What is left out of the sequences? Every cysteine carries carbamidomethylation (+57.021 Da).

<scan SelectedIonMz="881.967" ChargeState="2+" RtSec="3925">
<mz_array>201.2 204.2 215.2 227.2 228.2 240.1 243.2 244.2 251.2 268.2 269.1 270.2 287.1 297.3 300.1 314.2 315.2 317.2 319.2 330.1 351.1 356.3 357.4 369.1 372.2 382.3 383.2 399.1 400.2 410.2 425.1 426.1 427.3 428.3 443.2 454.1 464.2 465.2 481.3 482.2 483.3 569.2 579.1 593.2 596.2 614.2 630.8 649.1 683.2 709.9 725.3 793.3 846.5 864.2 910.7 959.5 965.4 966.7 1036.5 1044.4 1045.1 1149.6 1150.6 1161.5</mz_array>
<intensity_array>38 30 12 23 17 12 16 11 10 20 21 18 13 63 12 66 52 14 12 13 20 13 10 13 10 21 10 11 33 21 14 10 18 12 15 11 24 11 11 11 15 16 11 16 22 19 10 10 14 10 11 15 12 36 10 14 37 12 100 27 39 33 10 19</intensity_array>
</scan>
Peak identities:
204.2,y2+ +GK
317.2,y3+ +L
464.2,y4+ +F
593.2,y5+ +Q[Deamidated]
793.3,y7+ +AE
864.2,y8+ +A
965.4,y9+ +T
483.3,y9++
1036.5,y10+ +A
1149.6,y11+ +I
614.2,b7+
846.5,y8-H2O+
297.3,b4-H2O+
410.2,b5-H2O+
596.2,b7-H2O+
287.1,a4+
400.2,a5+
1150.6,y11+ iso1
Peptide call: IGGSIGEIATAAEQ[Deamidated]FLGK
Confidence: good
Monoisotopic mass: 1761.9149 Da
Cleavages seen: 9 of 17
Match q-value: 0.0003
Species: Bacillus subtilis
Stretches of unproven order: I1-E7, A12-E13, G17-K18

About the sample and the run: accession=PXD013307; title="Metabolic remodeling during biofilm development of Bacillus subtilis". The sample analysed here came from Bacillus subtilis subsp. subtilis NCIB 3610 = ATCC 6051 = DSM 10. The sample: strain: NCIB 3610; material: pellicle biofilm cells; time: 28 h. Protease used: trypsin. Fragmentation type: HCD. Low-resolution MS/MS; allow 0.5 m/z on fragment masses.